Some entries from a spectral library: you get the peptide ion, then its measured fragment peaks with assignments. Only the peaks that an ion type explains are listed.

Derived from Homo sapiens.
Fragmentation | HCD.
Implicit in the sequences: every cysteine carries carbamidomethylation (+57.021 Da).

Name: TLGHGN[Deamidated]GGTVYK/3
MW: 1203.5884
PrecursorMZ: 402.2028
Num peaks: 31
110.072 20 immonium H
129.102 22 y1-18
130.086 18 y1-17
136.076 33 immonium Y
147.113 25 y1
167.093 15 internal GH-28
187.144 100 a2
195.088 46 internal GH
215.139 7 b2
252.110 6 internal GHG
292.166 4 y2-18
308.172 7 internal LGH
310.176 40 y2
365.192 1 internal LGHG
367.135 9 internal GHGN[Deamidated]
409.244 6 y3
458.219 2 y9-18^2
467.224 36 y9^2
486.731 5 y10-18^2
487.226 3 y10-17^2
495.734 33 y10^2
510.289 1 y4
543.272 6 y11-18^2
552.278 18 y11^2
567.315 2 y5
624.341 25 y6
677.301 6 b8-18
695.315 2 b8
739.363 8 y7
778.366 8 y8-18
796.382 46 y8
Reliability: 99%

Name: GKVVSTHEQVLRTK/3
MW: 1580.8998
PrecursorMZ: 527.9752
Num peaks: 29
110.071 4 immonium H
116.071 2 y2-17^2
129.102 64 y1-18
169.096 5 b2-17
171.149 3 internal VV-28
186.124 43 b2
199.142 2 internal VV
267.182 15 b3-18
285.192 19 b3
355.202 3 b7^2
404.260 8 y3
419.726 2 b8^2
483.748 3 b9^2
505.791 13 y8^2
517.345 5 y4
522.302 3 prec-17^3
522.633 5 prec-17^3 M+1
556.316 4 y9^2
599.831 36 y10^2
616.416 7 y5
640.358 3 y11-18^2
640.860 4 y11-17^2
649.365 79 y11^2
689.891 3 y12-18^2
690.385 10 y12-17^2
698.899 100 y12^2
744.466 13 y6
873.521 13 y7
1198.645 4 y10
Reliability: 99%

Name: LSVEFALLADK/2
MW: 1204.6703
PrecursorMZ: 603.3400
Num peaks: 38
120.082 55 immonium F
129.103 17 y1-18
130.087 9 y1-17
147.114 14 y1
159.113 19 internal SV-28
173.129 43 a2
183.114 11 b2-18
185.130 3 internal AL
187.109 14 internal SV
201.124 72 b2
219.114 3 internal FA
227.177 3 internal LL
229.120 32 internal VE
249.124 4 internal EF-28
262.141 23 y2
277.119 4 internal EF
282.183 31 b3-18
298.213 3 internal ALL
316.151 5 y3-17
330.146 3 internal EFA-18
332.198 9 internal FAL
333.177 42 y3
348.157 10 internal EFA
376.191 3 internal VEF
429.237 4 b4
446.264 46 y4
461.240 11 internal EFAL
559.348 35 y5
629.331 13 b6-18
630.386 49 y6
647.339 5 b6
760.425 3 b7
777.455 100 y7
888.489 14 y8-18
906.497 95 y8
1005.566 57 y9
1074.581 4 y10-18
1092.601 55 y10
Reliability: 90%

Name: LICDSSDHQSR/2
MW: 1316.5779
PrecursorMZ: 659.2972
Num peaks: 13
110.071 14 immonium H
133.043 29 immonium C(cam)
175.119 54 y1
199.181 100 a2
227.176 11 b2
262.151 18 y2
276.065 15 internal CD
363.097 10 internal CDS
390.210 16 y3
408.685 12 y7^2
527.268 49 y4
537.699 17 y9-17^2
546.214 36 y9^2
Reliability: 99%